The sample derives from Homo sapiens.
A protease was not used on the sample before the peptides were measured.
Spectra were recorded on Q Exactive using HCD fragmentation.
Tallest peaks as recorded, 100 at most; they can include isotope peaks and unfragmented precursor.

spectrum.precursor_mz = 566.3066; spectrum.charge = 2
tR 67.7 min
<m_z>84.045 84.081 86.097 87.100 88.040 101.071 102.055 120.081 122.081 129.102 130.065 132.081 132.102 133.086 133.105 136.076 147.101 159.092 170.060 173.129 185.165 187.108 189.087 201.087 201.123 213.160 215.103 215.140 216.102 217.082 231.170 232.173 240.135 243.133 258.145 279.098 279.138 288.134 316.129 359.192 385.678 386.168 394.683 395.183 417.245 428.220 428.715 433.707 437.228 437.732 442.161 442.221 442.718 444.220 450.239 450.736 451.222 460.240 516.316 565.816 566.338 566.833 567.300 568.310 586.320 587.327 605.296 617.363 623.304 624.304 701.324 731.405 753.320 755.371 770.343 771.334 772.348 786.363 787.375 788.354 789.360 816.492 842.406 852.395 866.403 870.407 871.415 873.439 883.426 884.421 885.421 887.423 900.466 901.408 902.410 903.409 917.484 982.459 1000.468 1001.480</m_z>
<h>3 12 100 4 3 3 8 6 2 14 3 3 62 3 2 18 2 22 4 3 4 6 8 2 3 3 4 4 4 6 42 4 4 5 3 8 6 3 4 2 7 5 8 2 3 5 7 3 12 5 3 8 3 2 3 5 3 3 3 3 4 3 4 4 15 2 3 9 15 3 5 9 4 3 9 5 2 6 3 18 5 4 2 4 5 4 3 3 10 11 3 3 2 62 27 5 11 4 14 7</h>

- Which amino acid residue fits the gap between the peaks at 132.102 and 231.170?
  Observed 99.068, residue mass 99.068, matched to valine (V).

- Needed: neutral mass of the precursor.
  1130.599 Da = 2 × (m/z − 1.00728).

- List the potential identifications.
  WEKQESIVL (99%)

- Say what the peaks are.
  86.097 L/I immonium, 132.102 y1, 231.170 y2, 159.092 W immonium, 788.354 b6, 84.081 K-NH3 immonium, 884.421 b7-NH3, 883.426 b7-H2O, 770.343 b6-H2O, 442.221 b7-H2O++, 394.683 b6++, 189.087 internal-ES-CO, 102.055 E immonium, 385.678 b6-H2O++, 217.082 internal-ES, 771.334 b6-NH3, 789.360 b6 isotope, 701.324 b5, 386.168 b6-NH3++, 316.129 b2, 816.492 y7, 87.100 L/I immonium isotope, 232.173 y2 isotope, 451.222 b7++, 288.134 a2, 101.071 Q immonium, 173.129 internal-SI-CO, 213.160 y2-H2O, 201.123 internal-SI, 84.045 E-H2O immonium, 885.421 b7-NH3 isotope, 133.105 y1 isotope, 444.220 b3, 395.183 b6++ isotope
Apparently also in the isolation window: KETTYYDVL (2+, m/z 566.28): 258.145 b2, 359.192 b3, 460.240 b4, 623.304 b5, 786.363 b6, 1000.468 b8